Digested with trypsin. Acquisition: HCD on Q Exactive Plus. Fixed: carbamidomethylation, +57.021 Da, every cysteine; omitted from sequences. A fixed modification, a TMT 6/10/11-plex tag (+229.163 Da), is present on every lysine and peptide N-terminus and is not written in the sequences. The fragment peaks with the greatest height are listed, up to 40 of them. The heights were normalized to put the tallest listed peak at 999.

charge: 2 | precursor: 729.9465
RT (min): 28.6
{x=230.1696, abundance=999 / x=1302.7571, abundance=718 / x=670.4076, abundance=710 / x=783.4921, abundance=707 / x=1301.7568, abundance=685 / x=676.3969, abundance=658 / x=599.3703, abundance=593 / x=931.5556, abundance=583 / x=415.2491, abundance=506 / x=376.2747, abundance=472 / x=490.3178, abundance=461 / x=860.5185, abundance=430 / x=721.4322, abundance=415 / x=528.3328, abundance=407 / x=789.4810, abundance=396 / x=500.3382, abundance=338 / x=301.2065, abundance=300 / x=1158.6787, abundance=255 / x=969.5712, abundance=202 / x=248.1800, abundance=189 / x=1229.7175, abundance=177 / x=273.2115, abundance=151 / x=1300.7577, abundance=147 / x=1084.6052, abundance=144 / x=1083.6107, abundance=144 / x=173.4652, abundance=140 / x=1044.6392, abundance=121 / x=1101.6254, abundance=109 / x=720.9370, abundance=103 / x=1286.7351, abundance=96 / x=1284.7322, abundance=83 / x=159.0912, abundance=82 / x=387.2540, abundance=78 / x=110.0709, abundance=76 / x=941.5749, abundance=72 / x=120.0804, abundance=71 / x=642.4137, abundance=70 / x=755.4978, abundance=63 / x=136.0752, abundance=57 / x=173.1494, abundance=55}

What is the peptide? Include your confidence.
ANIAALWNK
Posterior probability: 99%
Next best: n/a

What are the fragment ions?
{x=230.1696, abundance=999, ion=tag ion / x=1302.7571, abundance=718, ion=unassigned / x=670.4076, abundance=710, ion=b5 / x=783.4921, abundance=707, ion=b6 / x=1301.7568, abundance=685, ion=unassigned / x=676.3969, abundance=658, ion=y3 / x=599.3703, abundance=593, ion=b4 / x=931.5556, abundance=583, ion=y6 / x=415.2491, abundance=506, ion=b2 / x=376.2747, abundance=472, ion=y1 / x=490.3178, abundance=461, ion=y2 / x=860.5185, abundance=430, ion=y5 / x=721.4322, abundance=415, ion=parent-NH3^2 / x=528.3328, abundance=407, ion=b3 / x=789.4810, abundance=396, ion=y4 / x=500.3382, abundance=338, ion=a3 / x=301.2065, abundance=300, ion=b1 / x=1158.6787, abundance=255, ion=y8 / x=969.5712, abundance=202, ion=b7 / x=248.1800, abundance=189, ion=unassigned / x=1229.7175, abundance=177, ion=unassigned / x=273.2115, abundance=151, ion=a1 / x=1300.7577, abundance=147, ion=unassigned / x=1084.6052, abundance=144, ion=b8 iso1 / x=1083.6107, abundance=144, ion=b8 / x=173.4652, abundance=140, ion=unassigned / x=1044.6392, abundance=121, ion=y7 / x=1101.6254, abundance=109, ion=unassigned / x=720.9370, abundance=103, ion=parent-H2O^2 / x=1286.7351, abundance=96, ion=unassigned / x=1284.7322, abundance=83, ion=unassigned / x=159.0912, abundance=82, ion=imm. W / x=387.2540, abundance=78, ion=a2 / x=110.0709, abundance=76, ion=unassigned / x=941.5749, abundance=72, ion=a7 / x=120.0804, abundance=71, ion=unassigned / x=642.4137, abundance=70, ion=a5 / x=755.4978, abundance=63, ion=a6 / x=136.0752, abundance=57, ion=unassigned / x=173.1494, abundance=55, ion=unassigned}

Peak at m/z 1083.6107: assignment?
The peak at m/z 1083.6107 belongs to b8, i.e. the first 8 residues (ANIAALWN), charge 1+.

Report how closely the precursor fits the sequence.
The theoretical value, m/z 729.9453, yields a relative error of +1.7 ppm.